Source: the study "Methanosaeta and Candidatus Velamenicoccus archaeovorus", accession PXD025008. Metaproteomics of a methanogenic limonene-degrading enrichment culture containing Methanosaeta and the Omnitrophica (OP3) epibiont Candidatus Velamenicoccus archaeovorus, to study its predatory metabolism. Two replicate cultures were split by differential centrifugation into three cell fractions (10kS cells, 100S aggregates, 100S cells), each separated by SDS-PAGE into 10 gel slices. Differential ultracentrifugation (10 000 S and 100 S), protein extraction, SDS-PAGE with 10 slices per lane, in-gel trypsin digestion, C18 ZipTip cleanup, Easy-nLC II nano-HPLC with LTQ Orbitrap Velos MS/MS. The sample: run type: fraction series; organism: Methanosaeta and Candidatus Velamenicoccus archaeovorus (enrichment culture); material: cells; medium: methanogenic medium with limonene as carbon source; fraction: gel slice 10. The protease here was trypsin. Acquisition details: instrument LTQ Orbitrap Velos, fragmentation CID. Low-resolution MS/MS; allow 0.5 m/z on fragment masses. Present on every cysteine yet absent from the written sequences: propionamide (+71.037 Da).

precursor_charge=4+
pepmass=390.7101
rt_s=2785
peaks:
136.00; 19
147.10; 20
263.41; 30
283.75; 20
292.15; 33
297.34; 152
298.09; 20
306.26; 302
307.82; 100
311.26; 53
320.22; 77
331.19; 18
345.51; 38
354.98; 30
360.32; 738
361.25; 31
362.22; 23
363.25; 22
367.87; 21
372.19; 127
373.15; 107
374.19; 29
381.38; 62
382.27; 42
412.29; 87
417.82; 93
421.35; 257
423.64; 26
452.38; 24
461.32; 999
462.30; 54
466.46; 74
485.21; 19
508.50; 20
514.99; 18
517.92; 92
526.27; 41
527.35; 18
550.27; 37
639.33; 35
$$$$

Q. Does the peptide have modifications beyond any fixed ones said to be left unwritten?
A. Nope.

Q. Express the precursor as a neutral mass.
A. Result 1558.811 Da; calc: (m/z − 1.00728) × 4.

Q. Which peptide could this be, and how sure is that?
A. YKFSISDMKELAK - 99%

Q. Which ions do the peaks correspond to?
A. 147.10 -> y_1, 292.15 -> b_2, 307.82 -> y_8+++, 320.22 -> b_5++, 331.19 -> y_3, 360.32 -> y_6++, 412.29 -> b_7-H2O++, 417.82 -> y_7++, 421.35 -> b_7++, 461.32 -> y_8++, 517.92 -> y_9++, 526.27 -> b_4, 527.35 -> b_4 isotope, 639.33 -> b_5